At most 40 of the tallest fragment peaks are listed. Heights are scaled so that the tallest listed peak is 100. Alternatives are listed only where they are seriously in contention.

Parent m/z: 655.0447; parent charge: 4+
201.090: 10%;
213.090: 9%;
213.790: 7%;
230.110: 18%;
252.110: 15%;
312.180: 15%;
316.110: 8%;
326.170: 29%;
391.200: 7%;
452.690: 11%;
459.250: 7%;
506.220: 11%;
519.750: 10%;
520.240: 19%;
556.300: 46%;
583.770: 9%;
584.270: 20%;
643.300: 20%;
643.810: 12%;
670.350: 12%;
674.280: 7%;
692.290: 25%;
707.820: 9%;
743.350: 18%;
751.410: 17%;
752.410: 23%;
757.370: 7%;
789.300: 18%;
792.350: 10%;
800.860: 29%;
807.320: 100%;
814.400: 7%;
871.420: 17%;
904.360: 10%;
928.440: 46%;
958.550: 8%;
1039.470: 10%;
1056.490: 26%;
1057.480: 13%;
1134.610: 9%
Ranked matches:
1. KFDDGEDPLDAETQQGGGSNPFHR - 0.99
PTMs: none
Elemental formula: C110H161N33O42
Matched intensity: 79%
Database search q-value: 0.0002
Species: Rattus norvegicus
Precursor neutral mass: 2616.150 Da
Fragment matches: 807.320 -> b7, 556.300 -> y4, 928.440 -> y9, 800.860 -> y15^2, 326.170 -> internal DPL, 1056.490 -> y10, 692.290 -> b6, 643.300 -> y12^2, 584.270 -> y11-NH3^2, 520.240 -> y10-NH3^2, 789.300 -> b7-H2O, 743.350 -> y14^2, 871.420 -> y8, 312.180 -> y2, 670.350 -> y5, 452.690 -> b8^2, 506.220 -> b4, 904.360 -> b8, 792.350 -> y15-NH3^2, 519.750 -> y10-H2O^2, 1039.470 -> y10-NH3, 583.770 -> y11-H2O^2, 707.820 -> y13^2, 391.200 -> b3, 814.400 -> y7, 674.280 -> b6-H2O, 757.370 -> y6, 459.250 -> y3

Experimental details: The analysed material came from Rattus norvegicus. The study compares the hepatotoxicity of 3-n-butylphthalide and its major metabolites in primary human and rat hepatocytes, and maps covalent protein adducts formed by the reactive metabolite 3-OH-NBP. It also tests whether glutathione or N-acetylcysteine reduces these adducts. The single deposited run appears to be a control sample from rat hepatocytes. Enzyme used for proteolysis: trypsin. Tandem mass spectra were obtained on Q Exactive HF-X.